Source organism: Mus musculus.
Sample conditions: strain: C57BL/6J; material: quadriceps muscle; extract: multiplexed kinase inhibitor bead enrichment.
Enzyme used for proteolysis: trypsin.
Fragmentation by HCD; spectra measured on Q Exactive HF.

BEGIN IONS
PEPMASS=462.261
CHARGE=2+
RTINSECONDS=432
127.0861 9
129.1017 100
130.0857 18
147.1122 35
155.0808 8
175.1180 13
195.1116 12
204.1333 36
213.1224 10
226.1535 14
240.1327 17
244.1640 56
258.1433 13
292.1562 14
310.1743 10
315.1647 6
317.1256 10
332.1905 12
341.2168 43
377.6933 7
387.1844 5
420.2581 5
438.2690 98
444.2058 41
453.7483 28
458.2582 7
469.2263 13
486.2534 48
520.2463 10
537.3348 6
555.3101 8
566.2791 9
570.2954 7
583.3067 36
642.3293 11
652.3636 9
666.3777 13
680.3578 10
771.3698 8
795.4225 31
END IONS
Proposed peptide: KEEVPPPK - 0.99
Modified residues: none
Molecular formula: C42H70N10O13
Explained intensity: 77%
Protein: Titin (Ttn, A2ASS6)
Species: Mus musculus
Observed mass: 922.507 Da
Peak annotations: 129.1017 [y(1)-H2O+], 438.2690 [y(4)+], 244.1640 [y(2)+], 486.2534 [b(4)+], 341.2168 [y(3)+], 583.3067 [b(5)+], 147.1122 [y(1)+], 795.4225 [y(7)+], 453.7483 [prec-NH3++], 130.0857 [y(1)-NH3+], 240.1327 [b(2)-H2O+], 292.1562 [b(5)++], 226.1535 [y(2)-H2O+], 258.1433 [b(2)+], 469.2263 [b(4)-NH3+], 666.3777 [y(6)+], 195.1116 [PP internal], 680.3578 [b(6)+], 566.2791 [b(5)-NH3+], 652.3636 [a(6)+], 555.3101 [a(5)+], 458.2582 [a(4)+], 537.3348 [y(5)+], 387.1844 [b(3)+], 420.2581 [y(4)-H2O+]